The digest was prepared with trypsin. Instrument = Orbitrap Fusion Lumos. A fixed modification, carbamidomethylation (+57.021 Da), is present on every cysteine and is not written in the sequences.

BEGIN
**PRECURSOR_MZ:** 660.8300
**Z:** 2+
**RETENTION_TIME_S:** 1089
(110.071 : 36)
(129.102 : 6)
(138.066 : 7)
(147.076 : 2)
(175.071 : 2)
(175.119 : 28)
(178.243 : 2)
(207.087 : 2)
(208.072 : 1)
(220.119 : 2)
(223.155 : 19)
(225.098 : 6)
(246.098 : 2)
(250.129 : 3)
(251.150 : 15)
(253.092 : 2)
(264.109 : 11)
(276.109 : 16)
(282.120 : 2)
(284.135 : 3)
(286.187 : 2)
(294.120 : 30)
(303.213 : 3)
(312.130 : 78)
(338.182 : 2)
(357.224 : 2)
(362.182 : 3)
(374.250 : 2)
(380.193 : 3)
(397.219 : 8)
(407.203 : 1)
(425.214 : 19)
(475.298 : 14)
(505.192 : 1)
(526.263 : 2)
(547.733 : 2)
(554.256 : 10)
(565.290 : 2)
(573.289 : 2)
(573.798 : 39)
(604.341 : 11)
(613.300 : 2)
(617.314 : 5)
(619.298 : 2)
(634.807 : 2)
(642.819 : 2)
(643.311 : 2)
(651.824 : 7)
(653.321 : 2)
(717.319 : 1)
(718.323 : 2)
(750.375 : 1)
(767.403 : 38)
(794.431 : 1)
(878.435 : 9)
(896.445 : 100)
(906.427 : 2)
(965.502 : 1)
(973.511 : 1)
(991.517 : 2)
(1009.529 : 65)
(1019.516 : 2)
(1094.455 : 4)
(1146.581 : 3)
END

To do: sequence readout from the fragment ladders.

The precursor at m/z 660.8300 with charge 2+ has a neutral mass of 1319.645 Da.

Series: y; read from: C-terminus; start: water plus a proton (19.018):
y1 175.119: +156.101 = R
y2 303.213: +128.094 = K
y3 374.250: +71.037 = A
y4 475.298: +101.048 = T
y5 604.341: +129.043 = E
y6 767.403: +163.062 = Y
y7 896.445: +129.042 = E
y8 1009.529: +113.084 = L/I
y9 1146.581: +137.052 = H
Gap between the last y ion and the whole peptide (MH+): 174.07 = a mass that would fit S + S

b series | from N-terminus | start H+ (1.007):
b2 175.071: +174.064 = a mass that would fit S + S
b3 312.130: +137.059 = H
b4 425.214: +113.084 = L/I
b5 554.256: +129.042 = E
b6 717.319: +163.063 = Y

What the steps support is [174.064 Da]HLEYETAKR; they leave the rest open. Any L could be I.

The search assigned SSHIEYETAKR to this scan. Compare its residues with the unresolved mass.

174.064 = SS (calculated 174.064)
Peptide mass: 1319.647 Da (calculated).

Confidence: 99%
Annotated peaks:
* 110.071 = immonium H
* 147.076 = a(2)
* 175.071 = b(2)
* 175.119 = y(1)
* 207.087 = SH-H2O internal
* 223.155 = HI-CO internal
* 225.098 = SH internal
* 251.150 = HI internal
* 284.135 = a(3)
* 286.187 = y(2)-NH3
* 294.120 = b(3)-H2O
* 303.213 = y(2)
* 312.130 = b(3)
* 338.182 = SHI internal
* 357.224 = y(3)-NH3
* 362.182 = HIE-H2O internal
* 374.250 = y(3)
* 380.193 = HIE internal
* 397.219 = a(4)
* 407.203 = b(4)-H2O
* 425.214 = b(4)
* 475.298 = y(4)
* 526.263 = a(5)
* 554.256 = b(5)
* 565.290 = y(9)-NH3++
* 573.798 = y(9)++
* 604.341 = y(5)
* 617.314 = y(10)++
* 651.824 = precursor-H2O++
* 717.319 = b(6)
* 750.375 = y(6)-NH3
* 767.403 = y(6)
* 878.435 = y(7)-H2O
* 896.445 = y(7)
* 991.517 = y(8)-H2O
* 1009.529 = y(8)
* 1146.581 = y(9)